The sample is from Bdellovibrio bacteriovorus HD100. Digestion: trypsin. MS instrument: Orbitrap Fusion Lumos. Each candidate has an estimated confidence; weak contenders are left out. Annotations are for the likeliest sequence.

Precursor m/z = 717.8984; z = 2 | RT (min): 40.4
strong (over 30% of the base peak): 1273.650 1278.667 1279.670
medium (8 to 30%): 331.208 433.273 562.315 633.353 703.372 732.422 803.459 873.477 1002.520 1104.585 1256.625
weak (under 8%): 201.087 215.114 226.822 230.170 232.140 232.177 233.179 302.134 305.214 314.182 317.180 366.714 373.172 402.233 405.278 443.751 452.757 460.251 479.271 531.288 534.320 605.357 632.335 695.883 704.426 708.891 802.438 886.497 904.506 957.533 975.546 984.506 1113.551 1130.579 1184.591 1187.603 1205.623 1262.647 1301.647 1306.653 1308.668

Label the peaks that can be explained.
y2 (232.14), y3 (331.21), y4 (460.25), y5 (531.29), y6 (632.34), y7 (703.37), y8 (802.44), y9 (873.48), y10 (1002.52), b1 (433.27), b2 (562.32), b3 (633.35), b4 (732.42), b5 (803.46), b6 (904.51), b7 (975.55), b8 (1104.59), y2-NH3 (215.11), y3-NH3 (314.18), y10-H2O (984.51), b6-H2O (886.50), b7-H2O (957.53), a1 (405.28), a2 (534.32), a3 (605.36), a4 (704.43), parent-H2O++ (708.89), int TAE (302.13), int ATAE (373.17), tag ion (305.21)

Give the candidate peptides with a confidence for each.
[TMTpro]-QEAVATAEVGR
Confidence in the match: near certain

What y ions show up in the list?
y2, y3, y4, y5, y6, y7, y8, y9 and y10.

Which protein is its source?
Uncharacterized protein (Bd1797, Q6MM47), residues 161 to 171.

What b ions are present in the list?
b1, b2, b3, b4, b5, b6, b7 and b8.

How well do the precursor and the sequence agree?
The error is +1.6 ppm, given a calculated m/z of 717.8972.